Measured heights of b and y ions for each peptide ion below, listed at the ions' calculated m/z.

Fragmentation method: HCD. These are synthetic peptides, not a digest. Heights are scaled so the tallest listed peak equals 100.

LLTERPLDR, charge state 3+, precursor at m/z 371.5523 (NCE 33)
175.119 31 <y1>
227.175 4 <b2>
250.645 1 <y4 2+>
290.146 1 <y2>
328.696 10 <y5 2+>
393.217 5 <y6 2+>
403.230 2 <y3>
443.741 100 <y7 2+>
500.283 76 <y4>

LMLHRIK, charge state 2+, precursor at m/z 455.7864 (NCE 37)
147.113 7 <y1>
245.132 22 <b2>
260.197 3 <y2>
277.182 37 <y4 2+>
326.192 3 <b5 2+>
333.724 23 <y5 2+>
399.244 11 <y6 2+>
416.298 23 <y3>
553.357 81 <y4>
651.376 6 <b5>
666.441 100 <y5>
797.481 39 <y6>

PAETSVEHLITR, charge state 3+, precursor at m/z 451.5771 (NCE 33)
169.097 52 <b2>
175.119 32 <y1>
276.167 28 <y2>
298.140 26 <b3>
320.200 61 <y5 2+>
384.722 14 <y6 2+>
389.251 80 <y3>
399.187 18 <b4>
426.198 26 <b8 2+>
434.256 15 <y7 2+>
477.772 40 <y8 2+>
482.740 5 <b9 2+>
486.219 9 <b5>
502.335 100 <y4>
528.296 65 <y9 2+>
539.282 2 <b10 2+>
585.288 4 <b6>
592.817 30 <y10 2+>
628.336 58 <y11 2+>
639.394 76 <y5>
714.330 10 <b7>
768.436 66 <y6>
851.389 2 <b8>
867.505 23 <y7>
954.537 30 <y8>
1055.584 23 <y9>

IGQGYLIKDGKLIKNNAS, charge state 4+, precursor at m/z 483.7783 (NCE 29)
106.050 25 <y1>
171.113 24 <b2>
177.087 5 <y2>
291.130 1 <y3>
299.171 5 <b3>
356.193 1 <b4>
380.222 3 <y7 2+>
405.173 2 <y4>
429.587 1 <b12 3+>
434.258 1 <y12 3+>
467.282 2 <b13 3+>
471.952 2 <y13 3+>
472.780 28 <y9 2+>
494.777 2 <b9 2+>
519.256 6 <b5>
523.287 2 <b10 2+>
526.307 3 <y14 3+>
530.293 5 <y10 2+>
533.268 14 <y5>
545.314 16 <y15 3+>
547.994 3 <b15 3+>
586.009 2 <b16 3+>
587.335 11 <b11 2+>
588.000 22 <y16 3+>
594.341 18 <y11 2+>
607.007 100 <y17 3+>
632.340 5 <b6>
643.877 5 <b12 2+>
646.352 17 <y6>
650.883 14 <y12 2+>
707.425 21 <y13 2+>
759.436 11 <y7>
788.956 7 <y14 2+>
817.467 48 <y15 2+>
944.552 2 <y9>
1059.579 2 <y10>
1187.674 2 <y11>

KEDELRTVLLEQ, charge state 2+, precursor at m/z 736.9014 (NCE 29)
147.076 86 <y1>
258.145 6 <b2>
276.119 28 <y2>
373.172 11 <b3>
389.203 16 <y3>
436.727 2 <b7 2+>
486.261 17 <b8 2+>
502.214 4 <b4>
502.287 8 <y4>
542.803 49 <b9 2+>
599.346 56 <b10 2+>
601.356 1 <y5>
615.298 3 <b5>
663.867 100 <b11 2+>
702.403 1 <y6>
771.400 5 <b6>
858.504 5 <y7>
872.447 4 <b7>
971.516 19 <b8>
1084.600 36 <b9>
1100.631 9 <y9>
1197.684 43 <b10>
1215.658 19 <y10>
1326.726 32 <b11>
1344.701 16 <y11>

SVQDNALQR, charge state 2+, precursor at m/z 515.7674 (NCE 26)
175.119 14 <y1>
187.108 38 <b2>
303.178 19 <y2>
315.166 11 <b3>
416.262 18 <y3>
422.717 62 <y7 2+>
430.193 2 <b4>
472.251 5 <y8 2+>
487.299 13 <y4>
601.342 18 <y5>
615.273 2 <b6>
716.369 55 <y6>
844.427 100 <y7>

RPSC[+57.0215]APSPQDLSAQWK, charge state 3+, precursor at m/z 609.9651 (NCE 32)
147.113 7 <y1>
251.116 2 <b4 2+>
254.161 4 <b2>
286.634 7 <b5 2+>
333.192 21 <y2>
335.160 7 <b6 2+>
341.193 2 <b3>
378.677 5 <b7 2+>
427.203 3 <b8 2+>
461.251 6 <y3>
491.232 3 <b9 2+>
501.224 13 <b4>
532.288 12 <y4>
536.775 50 <y9 2+>
548.746 4 <b10 2+>
572.261 72 <b5>
605.288 1 <b11 2+>
619.320 37 <y5>
628.817 1 <y11 2+>
669.314 3 <b6>
732.404 18 <y6>
756.346 100 <b7>
847.431 45 <y7>
975.489 14 <y8>
981.457 2 <b9>
1072.542 21 <y9>
1096.484 9 <b10>
1159.574 4 <y10>
1256.627 2 <y11>

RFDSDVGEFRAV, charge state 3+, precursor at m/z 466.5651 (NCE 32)
118.086 3 <y1>
189.123 2 <y2>
304.177 3 <b2>
345.224 4 <y3>
419.204 9 <b3>
490.246 3 <y9 2+>
492.293 40 <y4>
506.236 6 <b4>
621.263 100 <b5>
678.357 56 <y6>
720.331 5 <b6>
777.353 6 <b7>
906.395 1 <b8>

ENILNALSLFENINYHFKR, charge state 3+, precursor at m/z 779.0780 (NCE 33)
175.119 57 <y1>
244.093 100 <b2>
357.177 44 <b3>
684.346 27 <y10 2+>
750.405 32 <y5>
784.404 59 <y12 2+>
840.946 80 <y13 2+>
864.448 61 <y6>
876.465 44 <y14 2+>
933.487 60 <y15 2+>
990.029 56 <y16 2+>
1091.574 64 <y8>
1220.617 64 <y9>
1367.686 91 <y10>
1567.802 49 <y12>

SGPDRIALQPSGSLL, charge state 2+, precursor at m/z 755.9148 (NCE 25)
132.102 1 <y1>
145.061 1 <b2>
242.114 3 <b3>
245.186 9 <y2>
332.218 1 <y3>
349.185 1 <b7 2+>
357.140 1 <b4>
389.239 1 <y4>
405.727 1 <b8 2+>
469.756 5 <b9 2+>
476.271 1 <y5>
513.242 3 <b5>
518.283 2 <b10 2+>
561.799 4 <b11 2+>
573.324 75 <y6>
590.309 4 <b12 2+>
626.326 4 <b6>
633.826 14 <b13 2+>
635.362 1 <y12 2+>
683.888 2 <y13 2+>
690.367 5 <b14 2+>
697.363 9 <b7>
701.383 8 <y7>
810.447 22 <b8>
814.467 2 <y8>
885.504 1 <y9>
938.505 100 <b9>
998.588 1 <y10>
1035.558 1 <b10>
1122.590 4 <b11>
1154.689 1 <y11>
1179.612 4 <b12>
1266.644 7 <b13>
1379.728 1 <b14>

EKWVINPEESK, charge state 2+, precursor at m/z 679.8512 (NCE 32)
147.113 6 <y1>
234.145 23 <y2>
258.145 17 <b2>
363.187 13 <y3>
444.224 47 <b3>
492.230 5 <y4>
543.293 16 <b4>
589.283 100 <y5>
615.330 11 <y10 2+>
656.377 5 <b5>
703.326 65 <y6>
770.420 3 <b6>
816.410 80 <y7>
915.478 71 <y8>
996.515 1 <b8>
1101.557 82 <y9>
1125.557 2 <b9>
1212.589 1 <b10>

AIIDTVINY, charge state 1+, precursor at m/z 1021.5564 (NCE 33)
182.081 8 <y1>
185.128 100 <b2>
296.124 31 <y2>
298.213 48 <b3>
409.208 8 <y3>
413.239 75 <b4>
514.287 83 <b5>
613.356 35 <b6>

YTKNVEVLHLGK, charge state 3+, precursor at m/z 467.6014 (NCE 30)
147.113 17 <y1>
204.134 38 <y2>
227.642 34 <y4 2+>
265.118 18 <b2>
284.184 24 <y5 2+>
317.218 64 <y3>
333.719 9 <y6 2+>
368.187 16 <b6 2+>
393.213 6 <b3>
447.774 6 <y8 2+>
454.277 100 <y4>
504.795 19 <y9 2+>
507.256 31 <b4>
567.361 90 <y5>
568.843 62 <y10 2+>
606.325 31 <b5>
619.367 66 <y11 2+>
666.430 71 <y6>
735.367 37 <b6>
795.472 46 <y7>
834.436 21 <b7>
894.541 26 <y8>
947.520 7 <b8>
1008.584 48 <y9>

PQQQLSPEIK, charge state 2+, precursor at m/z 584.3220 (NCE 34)
147.113 72 <y1>
226.119 100 <b2>
260.197 36 <y2>
354.177 23 <b3>
482.236 19 <b4>
486.292 55 <y4>
573.324 38 <y5>
682.352 15 <b6>
686.408 17 <y6>
814.467 12 <y7>
908.447 12 <b8>
942.525 26 <y8>